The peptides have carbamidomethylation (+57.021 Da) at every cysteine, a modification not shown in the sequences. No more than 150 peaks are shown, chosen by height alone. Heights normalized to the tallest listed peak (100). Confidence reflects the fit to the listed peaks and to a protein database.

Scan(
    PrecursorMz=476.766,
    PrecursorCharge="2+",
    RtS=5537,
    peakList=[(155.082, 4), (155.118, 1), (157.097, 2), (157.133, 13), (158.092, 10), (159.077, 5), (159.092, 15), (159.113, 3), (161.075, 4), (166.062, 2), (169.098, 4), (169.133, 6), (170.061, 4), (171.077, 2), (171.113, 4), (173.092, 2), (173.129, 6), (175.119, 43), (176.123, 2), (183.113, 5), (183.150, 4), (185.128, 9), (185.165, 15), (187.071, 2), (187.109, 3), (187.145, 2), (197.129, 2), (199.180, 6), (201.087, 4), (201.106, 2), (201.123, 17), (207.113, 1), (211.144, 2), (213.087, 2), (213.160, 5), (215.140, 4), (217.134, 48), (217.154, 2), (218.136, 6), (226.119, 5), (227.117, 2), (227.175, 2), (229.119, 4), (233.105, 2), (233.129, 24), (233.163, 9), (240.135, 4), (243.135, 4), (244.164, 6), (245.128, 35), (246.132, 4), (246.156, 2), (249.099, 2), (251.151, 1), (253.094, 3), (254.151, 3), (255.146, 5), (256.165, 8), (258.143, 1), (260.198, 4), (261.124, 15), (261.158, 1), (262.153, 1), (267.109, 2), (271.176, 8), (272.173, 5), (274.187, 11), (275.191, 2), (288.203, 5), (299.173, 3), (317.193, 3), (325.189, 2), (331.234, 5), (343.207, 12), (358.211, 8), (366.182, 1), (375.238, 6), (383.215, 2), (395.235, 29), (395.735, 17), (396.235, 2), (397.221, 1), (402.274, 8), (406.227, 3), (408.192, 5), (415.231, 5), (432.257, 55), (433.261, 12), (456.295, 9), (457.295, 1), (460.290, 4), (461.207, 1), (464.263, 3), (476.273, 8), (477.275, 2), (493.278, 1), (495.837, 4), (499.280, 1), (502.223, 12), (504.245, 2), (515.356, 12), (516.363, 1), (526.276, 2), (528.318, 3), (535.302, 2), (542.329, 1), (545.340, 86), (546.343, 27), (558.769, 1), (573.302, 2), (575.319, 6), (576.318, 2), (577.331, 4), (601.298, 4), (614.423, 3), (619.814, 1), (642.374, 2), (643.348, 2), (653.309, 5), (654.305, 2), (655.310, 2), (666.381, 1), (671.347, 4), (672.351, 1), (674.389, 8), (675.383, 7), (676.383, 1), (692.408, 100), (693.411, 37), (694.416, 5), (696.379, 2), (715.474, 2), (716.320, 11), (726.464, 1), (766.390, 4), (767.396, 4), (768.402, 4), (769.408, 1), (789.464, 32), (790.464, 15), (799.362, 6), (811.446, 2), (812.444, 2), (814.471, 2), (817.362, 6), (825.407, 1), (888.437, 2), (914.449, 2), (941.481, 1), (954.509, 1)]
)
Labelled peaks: 175.119 (y1 +R), 288.203 (y2 +L), 375.238 (y3 +S), 432.257 (y4 +G), 545.340 (y5 +L), 692.408 (y6 +F), 789.464 (y7 +P), 395.235 (y7^2), 261.124 (b2 +YP), 408.192 (b3 +F), 158.092 (y1-17), 271.176 (y2-17), 358.211 (y3-17), 415.231 (y4-17), 528.318 (y5-17), 675.383 (y6-17), 233.129 (a2), 171.113 (internal-LG), 173.129 (internal-SL-28), 183.113 (internal-SL-18), 201.123 (internal-SL), 217.134 (internal-PF-28), 233.163 (internal-FL-28), 240.135 (internal-LGS-18), 245.128 (internal-PF), 258.143 (internal-LGS), 261.158 (internal-FL), 176.123 (y1 13C), 218.136 (internal-PF-28 13C), 246.132 (internal-PF 13C), 395.735 (y7^2 13C), 396.235 (y7^2 13C2), 433.261 (y4 13C), 546.343 (y5 13C), 676.383 (y6-17 13C), 693.411 (y6 13C), 694.416 (y6 13C2), 790.464 (y7 13C)
Suggested sequence: YPFLGSLR
Match confidence: 0.99
Matched intensity: 63%
Backbone bonds with an ion: 7 of 7
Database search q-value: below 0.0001
Species: Ruegeria pomeroyi
Observed mass: 951.517 Da
Order taken from the database: none

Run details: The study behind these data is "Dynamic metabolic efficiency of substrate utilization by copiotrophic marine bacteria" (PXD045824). Species listed for the study: Alteromonas macleodii and Ruegeria pomeroyi DSS-3. Experimental condition: strain: DSS-3; material: cells; medium: glucose + acetate. Proteolytic enzyme: trypsin. Spectra from Orbitrap Fusion.